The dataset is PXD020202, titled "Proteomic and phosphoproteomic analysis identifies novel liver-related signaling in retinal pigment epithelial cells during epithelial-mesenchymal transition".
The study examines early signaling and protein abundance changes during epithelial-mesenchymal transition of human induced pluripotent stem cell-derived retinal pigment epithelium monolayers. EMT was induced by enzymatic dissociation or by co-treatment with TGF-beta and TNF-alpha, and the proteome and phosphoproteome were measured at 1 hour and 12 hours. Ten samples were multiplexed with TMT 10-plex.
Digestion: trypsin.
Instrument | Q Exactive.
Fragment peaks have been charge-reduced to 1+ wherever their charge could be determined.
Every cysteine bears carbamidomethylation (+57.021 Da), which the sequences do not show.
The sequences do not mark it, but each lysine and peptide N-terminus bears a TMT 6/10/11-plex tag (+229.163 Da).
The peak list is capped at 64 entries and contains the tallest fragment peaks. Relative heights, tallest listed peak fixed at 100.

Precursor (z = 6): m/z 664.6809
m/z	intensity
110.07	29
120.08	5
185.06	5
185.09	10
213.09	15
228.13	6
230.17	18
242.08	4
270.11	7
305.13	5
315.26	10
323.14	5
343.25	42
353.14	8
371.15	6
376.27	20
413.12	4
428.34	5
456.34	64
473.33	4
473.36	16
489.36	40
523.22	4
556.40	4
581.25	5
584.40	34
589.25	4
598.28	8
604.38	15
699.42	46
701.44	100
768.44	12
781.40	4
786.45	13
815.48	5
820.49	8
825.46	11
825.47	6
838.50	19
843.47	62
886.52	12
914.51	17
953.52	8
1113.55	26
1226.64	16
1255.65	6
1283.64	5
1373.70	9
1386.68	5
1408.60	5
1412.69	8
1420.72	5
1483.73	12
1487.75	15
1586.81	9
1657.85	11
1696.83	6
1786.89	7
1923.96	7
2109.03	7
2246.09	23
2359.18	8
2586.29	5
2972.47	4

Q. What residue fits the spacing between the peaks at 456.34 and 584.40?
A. They sit 128.06 apart, and that matches glutamine (Q) (residue mass 128.06).

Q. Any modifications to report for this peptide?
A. None to report.

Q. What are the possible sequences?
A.
1. LLQDSGAPDGTLNIIHGQHEAVNFICDHPDIK [0.99]

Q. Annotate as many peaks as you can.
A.
| m/z | ion |
|---|---|
| 376.27 | y1 |
| 489.36 | y2 |
| 604.38 | y3 |
| 701.44 | y4 |
| 838.50 | y5 |
| 953.52 | y6 |
| 1113.55 | y7 |
| 1226.64 | y8 |
| 1373.70 | y9 |
| 1487.75 | y10 |
| 1586.81 | y11 |
| 1657.85 | y12 |
| 1786.89 | y13 |
| 1923.96 | y14 |
| 2109.03 | y16 |
| 2246.09 | y17 |
| 2359.18 | y18 |
| 2586.29 | y20 |
| 2972.47 | y24 |
| 343.25 | b1 |
| 456.34 | b2 |
| 584.40 | b3 |
| 699.42 | b4 |
| 786.45 | b5 |
| 843.47 | b6 |
| 914.51 | b7 |
| 820.49 | y5-H2O |
| 1420.72 | y23-NH3++ |
| 768.44 | b5-H2O |
| 825.47 | b6-H2O |
| 315.26 | a1 |
| 428.34 | a2 |
| 556.40 | a3 |
| 815.48 | a6 |
| 886.52 | a7 |
| 185.09 | int. PD-CO |
| 213.09 | int. PD |
| 228.13 | int. LN |
| 270.11 | int. PDG |
| 323.14 | int. HGQ |
| 371.15 | int. PDGT |
| 413.12 | int. CDH |
| 598.28 | int. PDGTLN |
| 110.07 | immonium H |
| 120.08 | immonium F |
| 230.17 | whole tag |

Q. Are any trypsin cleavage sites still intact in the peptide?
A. Count: 0.